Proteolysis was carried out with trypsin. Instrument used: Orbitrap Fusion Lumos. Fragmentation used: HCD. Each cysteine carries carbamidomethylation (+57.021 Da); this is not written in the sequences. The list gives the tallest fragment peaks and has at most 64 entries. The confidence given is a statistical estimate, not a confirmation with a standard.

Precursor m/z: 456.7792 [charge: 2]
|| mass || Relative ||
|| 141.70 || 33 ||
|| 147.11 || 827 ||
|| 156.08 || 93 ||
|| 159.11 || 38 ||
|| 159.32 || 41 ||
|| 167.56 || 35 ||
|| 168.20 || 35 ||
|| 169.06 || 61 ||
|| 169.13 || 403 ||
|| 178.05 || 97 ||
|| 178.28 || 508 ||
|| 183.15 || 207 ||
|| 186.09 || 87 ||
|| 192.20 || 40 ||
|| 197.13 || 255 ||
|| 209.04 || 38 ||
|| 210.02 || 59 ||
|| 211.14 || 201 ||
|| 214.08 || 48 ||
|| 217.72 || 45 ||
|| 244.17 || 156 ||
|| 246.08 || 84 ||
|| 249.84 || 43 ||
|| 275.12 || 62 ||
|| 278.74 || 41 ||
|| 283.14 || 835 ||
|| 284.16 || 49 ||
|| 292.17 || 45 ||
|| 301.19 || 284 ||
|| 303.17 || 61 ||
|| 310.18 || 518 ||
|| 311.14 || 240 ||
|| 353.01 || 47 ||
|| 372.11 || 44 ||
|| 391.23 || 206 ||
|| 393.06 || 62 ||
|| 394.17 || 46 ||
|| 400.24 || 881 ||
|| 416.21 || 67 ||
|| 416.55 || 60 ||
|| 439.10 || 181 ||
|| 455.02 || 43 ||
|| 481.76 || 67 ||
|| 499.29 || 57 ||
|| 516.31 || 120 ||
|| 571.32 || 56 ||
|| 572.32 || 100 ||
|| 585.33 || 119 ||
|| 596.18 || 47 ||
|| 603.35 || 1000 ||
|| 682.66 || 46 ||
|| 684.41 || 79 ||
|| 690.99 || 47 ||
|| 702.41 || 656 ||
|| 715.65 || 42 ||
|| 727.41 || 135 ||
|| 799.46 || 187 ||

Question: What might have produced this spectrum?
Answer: LPVSSKPGK, probability 0.99

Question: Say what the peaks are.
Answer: y1+ +K = 147.11 | y3+ +PG = 301.19 | y5+ +SK = 516.31 | y6+ +S = 603.35 | y7+ +V = 702.41 | y8+ +P = 799.46 | y8++ = 400.24 | b2+ +LP = 211.14 | y3-NH3+ = 284.16 | y5-NH3+ = 499.29 | y6-H2O+ = 585.33 | y7-H2O+ = 684.41 | y8-H2O++ = 391.23 | a2+ = 183.15 | internal PV-CO = 169.13 | internal PV = 197.13 | internal SSK = 303.17

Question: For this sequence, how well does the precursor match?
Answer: The error is -0.2 ppm relative to the theoretical m/z of 456.7793.

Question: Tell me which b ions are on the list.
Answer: b2.

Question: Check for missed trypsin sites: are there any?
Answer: Zero missed sites.